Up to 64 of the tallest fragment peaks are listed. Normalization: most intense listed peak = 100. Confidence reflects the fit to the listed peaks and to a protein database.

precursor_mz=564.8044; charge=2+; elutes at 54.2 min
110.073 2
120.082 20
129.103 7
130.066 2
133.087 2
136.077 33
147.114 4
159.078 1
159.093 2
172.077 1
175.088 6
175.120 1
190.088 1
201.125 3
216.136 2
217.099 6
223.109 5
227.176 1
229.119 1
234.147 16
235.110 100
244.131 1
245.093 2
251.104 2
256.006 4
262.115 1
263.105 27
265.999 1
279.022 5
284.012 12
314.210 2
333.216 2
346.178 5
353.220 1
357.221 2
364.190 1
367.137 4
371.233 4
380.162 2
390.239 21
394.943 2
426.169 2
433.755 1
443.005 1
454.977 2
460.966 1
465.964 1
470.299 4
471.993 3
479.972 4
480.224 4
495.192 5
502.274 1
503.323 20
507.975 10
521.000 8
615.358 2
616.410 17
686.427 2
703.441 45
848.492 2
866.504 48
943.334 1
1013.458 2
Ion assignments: 120.082 [Imm-F]; 129.103 [y(1)-H2O]; 136.077 [Imm-Y]; 147.114 [y(1)]; 201.125 [int SL]; 216.136 [y(2)-H2O]; 223.109 [int YS-CO]; 227.176 [int LL]; 234.147 [y(2)]; 235.110 [a(2)]; 244.131 [int GVS]; 245.093 [b(2)-H2O]; 251.104 [int YS]; 263.105 [b(2)]; 314.210 [int SLL]; 333.216 [y(3)]; 346.178 [int YSL-H2O]; 364.190 [int YSL]; 371.233 [int SLLG]; 390.239 [y(4)]; 426.169 [b(3)]; 433.755 [y(8) 2+]; 495.192 [b(4)-H2O]; 503.323 [y(5)]; 616.410 [y(6)]; 703.441 [y(7)]; 848.492 [y(8)-H2O]; 866.504 [y(8)]
Best hit: DFYSLLGVSK (confidence 99%)
Mods: none | Molecular formula: C53H81N11O16 | Mass error: +7.1 ppm | Share of listed intensity explained: 79% | Bonds covered: 8 of 9 | Protein match: DnaJ homolog subfamily C member 10 (DNAJC10, Q8IXB1) | Protein positions: 35-44 | Observed mass: 1127.594 Da | Stretches of unproven order: D1-F2

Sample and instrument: Sample origin: Homo sapiens. Fragmentation method: HCD.